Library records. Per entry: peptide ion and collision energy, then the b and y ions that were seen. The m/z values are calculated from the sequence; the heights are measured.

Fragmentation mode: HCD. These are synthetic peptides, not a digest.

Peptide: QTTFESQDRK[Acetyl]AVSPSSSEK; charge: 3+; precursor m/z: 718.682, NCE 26
230.11 11 b2
317.66 4 y6^2
361.17 4 y7^2
609.33 6 y11^2
634.30 24 y6
666.84 19 y12^2
721.34 39 y7
730.87 21 y13^2
774.39 100 y14^2
820.40 22 y8
838.91 90 y15^2
891.44 6 y9
912.44 41 y16^2
962.97 96 y17^2
1013.49 29 y18^2
1093.49 12 b9

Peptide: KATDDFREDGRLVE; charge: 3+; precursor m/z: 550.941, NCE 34
148.06 13 y1
200.14 5 b2
247.13 3 y2
301.19 1 b3
416.21 2 b4
487.26 5 y8^2
531.24 10 b5
560.79 100 y9^2
573.34 15 y5
618.30 15 y10^2
675.82 7 y11^2
688.36 5 y6
726.34 41 y12^2
761.86 78 y13^2
817.41 3 y7

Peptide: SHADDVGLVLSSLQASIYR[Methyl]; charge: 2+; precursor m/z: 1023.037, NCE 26
189.13 12 y1
225.10 41 b2
296.14 16 b3
352.20 4 y2
411.16 15 b4
465.28 5 y3
526.19 35 b5
552.31 6 y4
623.35 14 y5
625.26 73 b6
682.28 25 b7
751.41 17 y6
795.36 66 b8
864.49 13 y7
894.43 81 b9
910.99 4 y17^2
951.53 24 y8
979.52 16 y18^2
1007.52 51 b10
1038.56 64 y9
1094.55 7 b11
1151.64 100 y10
1250.71 71 y11
1363.79 16 y12
1420.82 88 y13
1422.72 7 b14
1493.76 5 b15
1519.88 17 y14
1749.94 5 y16
1820.98 15 y17

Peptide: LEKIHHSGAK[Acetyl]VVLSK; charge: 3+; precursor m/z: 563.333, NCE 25
147.11 11 y1
234.14 12 y2
243.13 23 b2
379.72 11 b6^2
423.24 11 b7^2
465.78 6 y9^2
484.31 5 b4
534.31 23 y10^2
572.32 10 b10^2
602.84 31 y11^2
621.37 15 b5
621.85 18 b11^2
659.39 36 y12^2
671.39 24 b12^2
723.43 100 y13^2
727.93 21 b13^2
758.43 5 b6
787.95 36 y14^2
843.53 11 y8
930.56 14 y9

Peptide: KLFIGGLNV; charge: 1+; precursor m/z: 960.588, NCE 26
232.13 5 y2
345.21 2 y3
389.25 10 b3
402.23 2 y4
459.26 8 y5
502.34 54 b4
559.36 24 b5
572.34 30 y6
616.38 26 b6
719.41 31 y7
729.47 100 b7
832.49 8 y8
843.51 52 b8